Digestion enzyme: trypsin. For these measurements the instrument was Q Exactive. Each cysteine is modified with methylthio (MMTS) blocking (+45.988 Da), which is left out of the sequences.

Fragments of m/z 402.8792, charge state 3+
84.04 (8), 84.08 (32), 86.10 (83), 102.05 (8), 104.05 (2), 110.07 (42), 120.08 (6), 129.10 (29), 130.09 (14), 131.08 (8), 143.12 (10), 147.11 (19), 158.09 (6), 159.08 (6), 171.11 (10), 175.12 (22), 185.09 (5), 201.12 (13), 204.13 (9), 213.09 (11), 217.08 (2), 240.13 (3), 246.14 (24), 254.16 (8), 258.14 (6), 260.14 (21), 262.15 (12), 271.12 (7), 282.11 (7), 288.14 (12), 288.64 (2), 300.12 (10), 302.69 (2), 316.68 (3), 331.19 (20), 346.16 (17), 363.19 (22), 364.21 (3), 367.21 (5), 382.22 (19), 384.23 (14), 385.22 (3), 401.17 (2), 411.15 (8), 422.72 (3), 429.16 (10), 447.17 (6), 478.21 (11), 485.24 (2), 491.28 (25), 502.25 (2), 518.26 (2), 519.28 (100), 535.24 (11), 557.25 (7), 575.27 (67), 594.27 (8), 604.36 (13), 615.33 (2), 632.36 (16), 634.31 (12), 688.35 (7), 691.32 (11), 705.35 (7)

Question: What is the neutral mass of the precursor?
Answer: The neutral mass is 1205.616 Da, from (m/z − 1.00728) × 3.

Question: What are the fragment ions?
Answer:
y1 +K	147.11
y3 +SE	363.19
y4 +D	478.21
y5 +P	575.27
y6 +L	688.35
b2 +RP	254.16
b3 +Q	382.22
b4 +H	519.28
b4++	260.14
b5 +L	632.36
b5++	316.68
b7++ +PD	422.72
y1-H2O	129.10
y1-NH3	130.09
y2-H2O	258.14
y5-H2O	557.25
b3-H2O	364.21
b4-NH3	502.25
b5-NH3	615.33
a4	491.28
a5	604.36
int. PD-CO	185.09
int. PD	213.09
int. SE	217.08
int. PDS-H2O	282.11
int. PDS	300.12
int. PDSE	429.16
immonium E-H2O	84.04
immonium K-NH3	84.08
immonium L/I	86.10
immonium E	102.05
immonium H	110.07

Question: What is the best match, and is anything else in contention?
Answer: RPQHLPDSEK (near certain)

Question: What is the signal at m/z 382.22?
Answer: At m/z 382.22: b3, corresponding to the first 3 residues (RPQ), charge 1+.